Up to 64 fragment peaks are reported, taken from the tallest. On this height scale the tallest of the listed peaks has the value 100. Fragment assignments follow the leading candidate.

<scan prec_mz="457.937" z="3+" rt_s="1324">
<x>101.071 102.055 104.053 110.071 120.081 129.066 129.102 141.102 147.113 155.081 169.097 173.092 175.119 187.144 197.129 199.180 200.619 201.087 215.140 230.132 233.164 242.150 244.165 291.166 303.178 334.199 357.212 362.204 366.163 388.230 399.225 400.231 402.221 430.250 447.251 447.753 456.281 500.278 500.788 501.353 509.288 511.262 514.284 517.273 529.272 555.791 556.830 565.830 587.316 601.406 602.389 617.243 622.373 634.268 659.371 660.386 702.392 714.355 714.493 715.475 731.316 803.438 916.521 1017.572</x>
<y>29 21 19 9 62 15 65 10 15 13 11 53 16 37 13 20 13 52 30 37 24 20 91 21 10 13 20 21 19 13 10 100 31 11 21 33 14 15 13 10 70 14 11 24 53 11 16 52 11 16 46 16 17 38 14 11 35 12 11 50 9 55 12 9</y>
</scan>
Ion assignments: a2 101.071 | imm E 102.055 | b2 129.066 | y1 175.119 | b3 242.150 | y4 388.230 | y8++ 402.221 | b5 456.281 | y10-H2O++ 500.278 | y10++ 509.288 | y5 517.273 | y11-H2O++ 556.830 | y11++ 565.830 | y12++ 622.373 | y7 702.392 | y8 803.438 | y9 916.521 | y10 1017.572
Best match: GALLTLTGKEAAAR [99%]
PTMs: none | Intensity explained: 28% | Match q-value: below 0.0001 | Protein match: NfeD-like C-terminal domain-containing protein (Amuc_1624, B2UM00) | Position in protein: 189-202 | Order not fixed by the main ion series: G1-A2, G8-K9
Likely also present: MKMENPLEPAGR, charge 3, m/z 458.23; its peaks: y3 303.178 | y4 400.231 | y5 529.272 | b5 634.268

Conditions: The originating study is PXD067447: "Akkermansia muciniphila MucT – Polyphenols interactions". The sample analysed here came from Akkermansia muciniphila ATCC BAA-835. The sample: strain: MucT (ATCC BAA-835); material: cells; medium: basal medium; treatment: vehicle control; time: 12 h. Protein cleavage by trypsin. Acquisition: HCD on Orbitrap Exploris 480.